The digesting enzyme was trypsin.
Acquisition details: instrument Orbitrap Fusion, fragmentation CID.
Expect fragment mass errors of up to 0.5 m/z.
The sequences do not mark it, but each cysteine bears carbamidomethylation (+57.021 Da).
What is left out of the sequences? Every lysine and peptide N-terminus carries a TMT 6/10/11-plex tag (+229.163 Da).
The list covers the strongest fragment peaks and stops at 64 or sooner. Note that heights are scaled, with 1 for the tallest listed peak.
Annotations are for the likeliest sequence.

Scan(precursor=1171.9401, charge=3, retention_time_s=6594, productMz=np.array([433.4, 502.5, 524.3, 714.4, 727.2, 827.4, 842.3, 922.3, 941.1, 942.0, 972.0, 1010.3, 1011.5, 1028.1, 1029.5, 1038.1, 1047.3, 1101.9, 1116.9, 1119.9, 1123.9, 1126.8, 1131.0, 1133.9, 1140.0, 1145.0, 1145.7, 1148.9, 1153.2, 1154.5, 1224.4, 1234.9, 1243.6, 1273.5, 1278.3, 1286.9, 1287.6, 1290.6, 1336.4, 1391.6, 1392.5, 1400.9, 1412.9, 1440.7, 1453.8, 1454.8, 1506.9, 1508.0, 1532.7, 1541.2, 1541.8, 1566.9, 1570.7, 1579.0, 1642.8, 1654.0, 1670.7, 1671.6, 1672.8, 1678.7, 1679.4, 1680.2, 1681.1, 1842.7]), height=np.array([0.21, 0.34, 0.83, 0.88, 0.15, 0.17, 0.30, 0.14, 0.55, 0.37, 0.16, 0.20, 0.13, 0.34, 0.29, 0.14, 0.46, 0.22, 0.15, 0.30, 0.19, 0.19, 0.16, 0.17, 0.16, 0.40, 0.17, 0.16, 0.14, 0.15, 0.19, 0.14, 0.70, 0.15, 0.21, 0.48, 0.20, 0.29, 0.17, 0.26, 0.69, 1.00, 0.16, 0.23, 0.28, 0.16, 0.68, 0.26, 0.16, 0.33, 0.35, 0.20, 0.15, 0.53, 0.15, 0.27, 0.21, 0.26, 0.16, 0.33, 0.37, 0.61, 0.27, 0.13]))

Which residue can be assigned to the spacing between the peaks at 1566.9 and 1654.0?
Taking the difference yields 87.1, in agreement with serine (S), residue mass 87.0.

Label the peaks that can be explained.
y2 +GK 433.4, y5 2+ +KQE 524.3, y7 +QD 1290.6, y8 +Y 1453.8, y9 +L 1566.9, y10 +S 1654.0, y10 2+ 827.4, y13 2+ +TST 972.0, y15 2+ +EM 1101.9, y16 2+ +S 1145.7, y18 2+ +PV 1243.6, y19 2+ +S 1286.9, y20 2+ +V 1336.4, y21 2+ +Q 1400.9, y23 2+ +PD 1506.9, y25 2+ +GS 1579.0, b5 714.4, b6 +Q 842.3, b10 1224.4, b12 +SE 1440.7, b22 2+ 1412.9, b24 2+ +QE 1541.2, y19-H2O 2+ 1278.3, b8-NH3 1011.5, b16-H2O 1842.7, y8 iso1 1454.8

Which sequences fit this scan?
- QGSPDQVSPVSEMTSTSLYQDKQEGK [0.99]

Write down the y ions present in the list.
y2, y5, y7, y8, y9, y10, y13, y15, y16, y18, y19, y20, y21, y23 and y25.